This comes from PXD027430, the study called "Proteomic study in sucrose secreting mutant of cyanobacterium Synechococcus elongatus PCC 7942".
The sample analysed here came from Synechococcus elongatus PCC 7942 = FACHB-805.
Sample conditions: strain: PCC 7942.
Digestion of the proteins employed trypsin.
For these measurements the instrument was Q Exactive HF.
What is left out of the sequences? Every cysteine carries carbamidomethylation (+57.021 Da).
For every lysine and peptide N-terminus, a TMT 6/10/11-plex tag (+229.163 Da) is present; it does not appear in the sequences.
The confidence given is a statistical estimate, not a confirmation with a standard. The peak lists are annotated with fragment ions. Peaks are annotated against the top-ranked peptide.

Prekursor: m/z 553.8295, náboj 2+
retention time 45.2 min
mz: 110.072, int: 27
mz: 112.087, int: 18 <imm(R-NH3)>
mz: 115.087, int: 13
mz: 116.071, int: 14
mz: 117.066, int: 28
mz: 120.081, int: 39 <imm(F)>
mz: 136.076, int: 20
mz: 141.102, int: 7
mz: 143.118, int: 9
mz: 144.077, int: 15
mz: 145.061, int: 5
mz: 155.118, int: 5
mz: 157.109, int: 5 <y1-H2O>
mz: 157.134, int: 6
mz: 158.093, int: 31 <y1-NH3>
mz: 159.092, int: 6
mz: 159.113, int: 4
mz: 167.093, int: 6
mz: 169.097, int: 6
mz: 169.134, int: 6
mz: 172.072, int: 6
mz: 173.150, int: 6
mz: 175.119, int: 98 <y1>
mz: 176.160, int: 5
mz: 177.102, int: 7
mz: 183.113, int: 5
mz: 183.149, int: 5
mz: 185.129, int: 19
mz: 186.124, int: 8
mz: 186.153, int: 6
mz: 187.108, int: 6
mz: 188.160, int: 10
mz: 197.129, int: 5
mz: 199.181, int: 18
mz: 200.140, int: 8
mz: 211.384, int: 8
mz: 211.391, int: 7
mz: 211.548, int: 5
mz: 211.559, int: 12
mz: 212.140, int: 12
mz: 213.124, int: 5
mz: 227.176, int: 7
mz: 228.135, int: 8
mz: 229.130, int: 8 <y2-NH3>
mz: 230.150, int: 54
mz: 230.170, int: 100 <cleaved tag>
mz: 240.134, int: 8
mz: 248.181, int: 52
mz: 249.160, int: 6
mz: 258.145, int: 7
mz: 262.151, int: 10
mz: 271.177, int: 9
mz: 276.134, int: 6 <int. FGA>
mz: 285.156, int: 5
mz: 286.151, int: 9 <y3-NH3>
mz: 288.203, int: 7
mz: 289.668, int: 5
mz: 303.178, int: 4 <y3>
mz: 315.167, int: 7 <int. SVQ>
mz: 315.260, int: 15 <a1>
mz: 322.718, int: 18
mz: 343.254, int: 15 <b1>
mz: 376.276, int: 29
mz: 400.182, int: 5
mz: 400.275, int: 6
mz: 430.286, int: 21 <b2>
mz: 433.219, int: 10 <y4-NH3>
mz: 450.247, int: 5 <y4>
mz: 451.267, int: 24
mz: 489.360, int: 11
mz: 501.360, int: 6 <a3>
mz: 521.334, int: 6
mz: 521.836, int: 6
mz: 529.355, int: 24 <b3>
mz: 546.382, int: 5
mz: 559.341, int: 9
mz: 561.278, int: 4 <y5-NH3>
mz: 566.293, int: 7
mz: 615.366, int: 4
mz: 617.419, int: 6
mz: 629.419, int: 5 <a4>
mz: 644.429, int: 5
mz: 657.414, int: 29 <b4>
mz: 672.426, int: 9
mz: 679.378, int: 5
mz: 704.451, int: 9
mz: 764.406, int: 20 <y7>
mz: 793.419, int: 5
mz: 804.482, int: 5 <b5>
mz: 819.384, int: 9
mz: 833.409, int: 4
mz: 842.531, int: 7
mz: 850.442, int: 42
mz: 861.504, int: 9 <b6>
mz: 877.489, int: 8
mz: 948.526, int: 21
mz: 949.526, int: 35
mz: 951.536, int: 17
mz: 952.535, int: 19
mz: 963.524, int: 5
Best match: LSVQFGAR
Reliability: high
Elemental formula: C47[13C]4H84N13[15N]O13
Theoretical neutral mass: 1105.6447 Da
Intensity explained: 37%
Precursor neutral mass: 1105.644 Da
Residues whose order the peaks leave open: none